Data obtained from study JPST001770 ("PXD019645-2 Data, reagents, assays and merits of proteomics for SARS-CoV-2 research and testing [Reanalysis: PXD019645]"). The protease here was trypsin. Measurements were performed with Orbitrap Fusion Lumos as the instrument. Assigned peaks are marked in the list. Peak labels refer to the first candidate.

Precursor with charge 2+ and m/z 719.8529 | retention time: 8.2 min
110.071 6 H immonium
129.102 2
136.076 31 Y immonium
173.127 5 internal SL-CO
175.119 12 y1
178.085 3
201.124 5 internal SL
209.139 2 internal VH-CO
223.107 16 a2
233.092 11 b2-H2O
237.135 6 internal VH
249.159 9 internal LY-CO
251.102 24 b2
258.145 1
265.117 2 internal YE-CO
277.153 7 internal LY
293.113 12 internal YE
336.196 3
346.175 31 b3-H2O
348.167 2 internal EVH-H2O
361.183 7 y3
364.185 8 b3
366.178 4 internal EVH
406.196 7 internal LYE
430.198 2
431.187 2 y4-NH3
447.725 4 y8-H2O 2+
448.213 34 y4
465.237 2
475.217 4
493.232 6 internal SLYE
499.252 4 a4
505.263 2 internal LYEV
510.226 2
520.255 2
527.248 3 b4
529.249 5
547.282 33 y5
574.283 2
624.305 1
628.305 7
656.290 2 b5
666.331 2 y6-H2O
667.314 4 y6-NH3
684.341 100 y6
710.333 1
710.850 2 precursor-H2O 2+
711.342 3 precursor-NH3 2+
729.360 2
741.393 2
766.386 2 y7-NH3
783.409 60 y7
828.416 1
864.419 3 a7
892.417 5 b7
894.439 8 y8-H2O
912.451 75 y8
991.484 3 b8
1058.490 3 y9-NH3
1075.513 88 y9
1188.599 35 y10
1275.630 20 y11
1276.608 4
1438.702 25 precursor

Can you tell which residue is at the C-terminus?
Arginine (R)

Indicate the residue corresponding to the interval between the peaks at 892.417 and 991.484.
The residue matching the gap of 99.067 is valine (V), residue mass 99.068.

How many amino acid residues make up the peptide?
The peptide has 12 residues.

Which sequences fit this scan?
YSLYEVHVSGER - 99%

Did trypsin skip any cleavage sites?
No missed cleavages.

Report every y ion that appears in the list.
y1, y3, y4, y5, y6, y7, y8, y9, y10 and y11.